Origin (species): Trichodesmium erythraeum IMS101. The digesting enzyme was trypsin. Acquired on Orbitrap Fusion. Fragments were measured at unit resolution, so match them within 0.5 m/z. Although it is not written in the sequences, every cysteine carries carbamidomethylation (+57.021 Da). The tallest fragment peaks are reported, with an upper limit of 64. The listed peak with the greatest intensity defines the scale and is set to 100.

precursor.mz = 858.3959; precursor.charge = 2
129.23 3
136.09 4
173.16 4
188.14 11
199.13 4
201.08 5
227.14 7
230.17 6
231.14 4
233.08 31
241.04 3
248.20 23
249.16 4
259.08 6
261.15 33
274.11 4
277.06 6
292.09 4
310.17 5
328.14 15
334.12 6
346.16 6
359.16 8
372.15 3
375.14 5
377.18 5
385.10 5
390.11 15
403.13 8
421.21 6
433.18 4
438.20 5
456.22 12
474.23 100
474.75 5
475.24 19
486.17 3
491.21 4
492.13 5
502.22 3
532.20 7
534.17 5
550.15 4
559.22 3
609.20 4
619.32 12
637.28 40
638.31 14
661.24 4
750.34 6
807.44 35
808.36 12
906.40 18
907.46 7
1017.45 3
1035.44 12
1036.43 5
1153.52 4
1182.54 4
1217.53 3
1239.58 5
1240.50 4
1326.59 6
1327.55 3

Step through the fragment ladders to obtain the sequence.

Precursor at m/z 858.3959 and 2+, hence neutral mass 1714.777 Da.

y ions read from the C-terminal end; the starting point is water plus a proton (19.018):
y2 248.20: +229.18 = tentatively D + N, or K/Q + T, order unknown
y3 377.18: +128.98 = E
y4 474.23: +97.05 = P
y5 637.28: +163.05 = Y
y6 750.34: +113.06 = L/I
y7 807.44: +57.10 = G
y8 906.40: +98.96 = V
y9 1035.44: +129.04 = E
y10 1182.54: +147.10 = F
y11 1239.58: +57.04 = G
y12 1326.59: +87.01 = S
MH+ - last y ion: 389.19 = an unassigned stretch

b series | from N-terminus | start H+ (1.007):
b2 261.15: +260.14 = tentatively E + M, or F + L/I, or L/I + M(+15.99), or P + Y, order unknown
b3 390.11: +128.96 = E
b5 534.17: +144.06 = tentatively G + S, order unknown

Partial sequence: (260.14 Da)ESGFEVGLYPE(229.18 Da). Each L may be isoleucine.

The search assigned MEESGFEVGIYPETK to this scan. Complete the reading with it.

260.14 = ME (calculated 260.083)
229.18 = TK (calculated 229.143)
Calculated mass 1714.776 Da; observed 1714.777 Da.

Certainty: secure
Identified fragments:
248.20: y2
377.18: y3
474.23: y4
637.28: y5
750.34: y6
807.44: y7
906.40: y8
1035.44: y9
1182.54: y10
1239.58: y11
1326.59: y12
261.15: b2
390.11: b3
534.17: b5
230.17: y2-H2O
359.16: y3-H2O
456.22: y4-H2O
619.32: y5-H2O
1017.45: y9-H2O
372.15: b3-H2O
233.08: a2
136.09: imm. Y
638.31: y5 iso1
808.36: y7 iso1
907.46: y8 iso1
1036.43: y9 iso1
1240.50: y11 iso1
1327.55: y12 iso1